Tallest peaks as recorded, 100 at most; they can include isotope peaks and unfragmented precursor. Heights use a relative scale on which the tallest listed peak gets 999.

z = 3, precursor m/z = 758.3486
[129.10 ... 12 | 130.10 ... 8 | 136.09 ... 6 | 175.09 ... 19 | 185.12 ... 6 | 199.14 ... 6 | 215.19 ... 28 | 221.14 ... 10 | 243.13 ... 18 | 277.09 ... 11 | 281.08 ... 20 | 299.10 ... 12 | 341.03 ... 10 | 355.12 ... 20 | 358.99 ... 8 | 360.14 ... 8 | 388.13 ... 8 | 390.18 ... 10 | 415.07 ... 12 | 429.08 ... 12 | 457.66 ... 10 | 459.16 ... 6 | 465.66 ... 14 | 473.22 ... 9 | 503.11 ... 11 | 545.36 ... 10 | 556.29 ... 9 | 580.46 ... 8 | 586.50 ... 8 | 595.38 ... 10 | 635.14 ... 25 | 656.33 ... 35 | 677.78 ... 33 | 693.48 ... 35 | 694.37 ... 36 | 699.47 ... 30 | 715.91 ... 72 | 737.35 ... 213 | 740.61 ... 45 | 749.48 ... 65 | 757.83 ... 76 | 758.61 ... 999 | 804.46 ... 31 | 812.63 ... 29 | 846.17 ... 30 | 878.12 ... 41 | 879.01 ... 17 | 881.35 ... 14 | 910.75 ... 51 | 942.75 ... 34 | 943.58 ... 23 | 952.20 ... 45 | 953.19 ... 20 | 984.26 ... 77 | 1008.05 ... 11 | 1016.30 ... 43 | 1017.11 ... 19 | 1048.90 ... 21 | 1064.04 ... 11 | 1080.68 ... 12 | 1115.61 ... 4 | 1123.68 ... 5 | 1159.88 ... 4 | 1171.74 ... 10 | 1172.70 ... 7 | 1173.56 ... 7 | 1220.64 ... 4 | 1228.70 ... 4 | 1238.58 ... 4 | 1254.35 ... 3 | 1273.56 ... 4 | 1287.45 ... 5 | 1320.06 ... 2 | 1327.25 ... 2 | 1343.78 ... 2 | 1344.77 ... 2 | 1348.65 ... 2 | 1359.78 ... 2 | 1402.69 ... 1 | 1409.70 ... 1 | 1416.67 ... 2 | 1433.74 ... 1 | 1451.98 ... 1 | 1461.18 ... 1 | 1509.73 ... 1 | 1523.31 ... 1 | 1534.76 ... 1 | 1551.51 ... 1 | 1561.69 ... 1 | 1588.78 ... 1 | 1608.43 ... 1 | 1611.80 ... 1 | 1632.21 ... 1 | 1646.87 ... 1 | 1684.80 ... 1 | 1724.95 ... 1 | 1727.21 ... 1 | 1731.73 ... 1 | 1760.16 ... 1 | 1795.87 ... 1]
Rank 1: LEM[+15.9949]EMEAARHEHQVM[+15.9949]LMR [55%]; else LEM[+15.9949]EMEAARHEHQVMLM[+15.9949]R [20%]; else LEM[+15.9949]EM[+15.9949]EAARHEHQVMLMR [15%]; else LEMEM[+15.9949]EAARHEHQVM[+15.9949]LMR [5%]
The site of the modification is ambiguous.
Protein: Non-POU domain-containing octamer-binding protein (NONO, Q15233); Organism: Homo sapiens; Neutral mass: 2272.024 Da
Interpreted peaks under the best match: 175.09 y1, 465.66 y7++, 812.63 y13++, 878.12 y14++, 942.75 y15++, 1016.30 y16++, 677.78 y16+++, 1080.68 y17++, 243.13 b2, 390.18 b3, 740.61 b12++, 984.26 b16++, 215.19 a2

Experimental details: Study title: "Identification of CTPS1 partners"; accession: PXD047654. Material from Homo sapiens was analysed. Experimental condition: strain: HEK293T; material: cells; extract: GFP-Trap immunoprecipitate, on-bead tryptic digest. Digested with trypsin. Instrument and fragmentation method: Orbitrap Fusion, HCD. MS2 resolution: low (0.5 m/z tolerance).